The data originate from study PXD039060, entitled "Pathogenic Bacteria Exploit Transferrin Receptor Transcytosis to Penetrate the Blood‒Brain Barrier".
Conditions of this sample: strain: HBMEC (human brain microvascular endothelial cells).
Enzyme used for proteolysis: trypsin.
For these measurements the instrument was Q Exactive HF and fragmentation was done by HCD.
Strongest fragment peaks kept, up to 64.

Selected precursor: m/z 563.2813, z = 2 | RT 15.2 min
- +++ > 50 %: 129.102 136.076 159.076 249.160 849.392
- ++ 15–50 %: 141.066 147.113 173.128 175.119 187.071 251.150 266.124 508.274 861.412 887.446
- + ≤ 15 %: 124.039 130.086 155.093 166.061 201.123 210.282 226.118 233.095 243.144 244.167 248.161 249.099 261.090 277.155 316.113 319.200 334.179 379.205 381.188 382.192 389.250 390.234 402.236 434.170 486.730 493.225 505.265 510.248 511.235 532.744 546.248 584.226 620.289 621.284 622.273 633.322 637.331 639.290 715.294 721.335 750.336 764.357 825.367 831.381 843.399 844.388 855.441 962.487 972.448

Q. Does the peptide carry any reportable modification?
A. None to report.

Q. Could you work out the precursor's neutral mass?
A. Subtract 1.00728 from the m/z and multiply the result by 2: 1124.548 Da.

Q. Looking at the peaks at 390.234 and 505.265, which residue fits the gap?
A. Between the peaks lies a gap of 115.031, matching aspartate (D), for which the residue mass is 115.027.

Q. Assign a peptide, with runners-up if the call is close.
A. YIGATDDAATK (90%)

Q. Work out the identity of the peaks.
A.
147.113  y1+
248.161  y2+
319.200  y3+
390.234  y4+
505.265  y5+
620.289  y6+
721.335  y7+
849.392  y9+
962.487  y10+
277.155  b2+
334.179  b3+
621.284  b6+
129.102  y1-H2O+
130.086  y1-NH3+
831.381  y9-H2O+
249.160  a2+
136.076  imm(Y)

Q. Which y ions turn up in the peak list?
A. y1, y2, y3, y4, y5, y6, y7, y9 and y10.

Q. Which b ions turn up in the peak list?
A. b2, b3 and b6.